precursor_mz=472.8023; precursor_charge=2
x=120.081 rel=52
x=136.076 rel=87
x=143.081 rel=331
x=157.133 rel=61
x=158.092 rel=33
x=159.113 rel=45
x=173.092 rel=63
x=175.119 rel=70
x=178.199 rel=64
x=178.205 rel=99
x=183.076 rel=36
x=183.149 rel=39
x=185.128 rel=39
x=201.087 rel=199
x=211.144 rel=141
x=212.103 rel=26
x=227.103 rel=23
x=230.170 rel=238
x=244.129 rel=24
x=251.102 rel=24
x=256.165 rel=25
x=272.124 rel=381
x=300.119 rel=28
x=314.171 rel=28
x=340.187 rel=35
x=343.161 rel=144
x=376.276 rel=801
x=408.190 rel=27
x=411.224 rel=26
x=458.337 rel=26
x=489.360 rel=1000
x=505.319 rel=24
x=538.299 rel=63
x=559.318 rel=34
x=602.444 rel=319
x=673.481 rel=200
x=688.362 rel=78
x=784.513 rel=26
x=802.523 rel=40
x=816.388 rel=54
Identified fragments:
- 376.276: y1+
- 489.360: y2+
- 602.444: y3+
- 673.481: y4+
- 802.523: y5+
- 143.081: b2+
- 272.124: b3+
- 343.161: b4+
- 784.513: y5-H2O+
- 244.129: a3+
- 157.133: AI-CO internal
- 173.092: AE-CO internal
- 183.076: AE-H2O internal
- 185.128: AI internal
- 201.087: AE internal
- 314.171: EAI internal
- 230.170: intact tag
Putative IDs:
1. AAEAILK(+229.16), probability 95%
Molecular formula: C40[13C]4H78N9[15N]O12
Explained intensity: 78%
Cleavages seen: 5 of 6
Precursor neutral mass: 943.590 Da
Residues the ladder does not order: none

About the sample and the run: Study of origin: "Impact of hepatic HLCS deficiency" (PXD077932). The sample originates from Mus musculus. Recorded for this sample: run type: fraction series; material: liver; genotype: Hlcs floxed; time: 24 h fasted; tmt mix: eGFP-injected control and iCre-injected Hlcs liver knockout; fraction: 21. The proteins underwent trypsin digestion. Mass spectrometer: Orbitrap Fusion Lumos. Fragmentation method: HCD.